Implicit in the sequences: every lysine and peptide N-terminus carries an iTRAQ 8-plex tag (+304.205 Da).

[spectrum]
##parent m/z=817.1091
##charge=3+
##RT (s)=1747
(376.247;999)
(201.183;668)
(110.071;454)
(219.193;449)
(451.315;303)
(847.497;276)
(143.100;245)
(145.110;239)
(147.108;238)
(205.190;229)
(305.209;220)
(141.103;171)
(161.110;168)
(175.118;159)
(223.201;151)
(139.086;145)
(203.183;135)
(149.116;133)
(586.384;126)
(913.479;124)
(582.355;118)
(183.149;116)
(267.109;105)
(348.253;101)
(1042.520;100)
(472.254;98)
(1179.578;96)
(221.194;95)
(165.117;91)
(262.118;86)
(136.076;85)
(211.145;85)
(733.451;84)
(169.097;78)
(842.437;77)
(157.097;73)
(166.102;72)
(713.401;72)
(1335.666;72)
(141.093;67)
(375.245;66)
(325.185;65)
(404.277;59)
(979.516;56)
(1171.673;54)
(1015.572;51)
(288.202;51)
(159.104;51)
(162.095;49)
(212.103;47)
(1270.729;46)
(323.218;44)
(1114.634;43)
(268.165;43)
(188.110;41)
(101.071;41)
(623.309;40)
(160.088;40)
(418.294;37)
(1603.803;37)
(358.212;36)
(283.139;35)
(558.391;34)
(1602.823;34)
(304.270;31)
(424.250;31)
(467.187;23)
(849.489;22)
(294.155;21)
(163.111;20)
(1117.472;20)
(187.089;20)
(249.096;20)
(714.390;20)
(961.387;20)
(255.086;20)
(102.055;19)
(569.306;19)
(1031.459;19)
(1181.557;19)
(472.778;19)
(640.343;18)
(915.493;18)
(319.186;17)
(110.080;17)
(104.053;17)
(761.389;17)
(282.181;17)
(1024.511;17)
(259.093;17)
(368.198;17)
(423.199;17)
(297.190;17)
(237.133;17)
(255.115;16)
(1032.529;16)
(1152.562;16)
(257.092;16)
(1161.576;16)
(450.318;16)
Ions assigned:
y1	451.315
y2	582.355
y3	713.401
y4	842.437
y5	913.479
y6	1042.520
y7	1179.578
y9	1335.666
y12	1602.823
b1	376.247
b3	586.384
b4	733.451
b5	847.497
b7	1015.572
b8	1114.634
b9	1171.673
b10	1270.729
y6-H2O	1024.511
y7-H2O	1161.576
a1	348.253
a3	558.391
int(PAV)	268.165
int(NPA)	283.139
int(GVH)	294.155
int(PAVG)	325.185
int(PIF)	358.212
int(GVHE)	423.199
int(HEAE)	467.187
int(PIFN)	472.254
int(PIFNP)	569.306
int(PIFNPA)	640.343
Imm-E	102.055
Imm-M	104.053
Imm-H	110.071
cleaved tag	305.209
Suggested sequence: APIFNPAVGVHEAEMMK (prob. 99%)
PTMs: only the fixed ones
Precursor mass error: -2.6 ppm
Measured neutral mass: 2448.305 Da
Residues the ladder does not order: P2-I3, P6-A7

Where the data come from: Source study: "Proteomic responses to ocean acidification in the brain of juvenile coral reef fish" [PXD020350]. The sample was obtained from Acanthochromis polyacanthus. Experimental condition: material: whole brain; time: juvenile, 5 weeks old; extract: protein, tryptic peptides, SCX fractionated; mixed channels: control and elevated CO2 (short-term, long-term, inter-generational) for sensitive and tolerant parental phenotypes. Peptides were produced with trypsin as the protease. The experiment used Q Exactive HF as its mass spectrometer.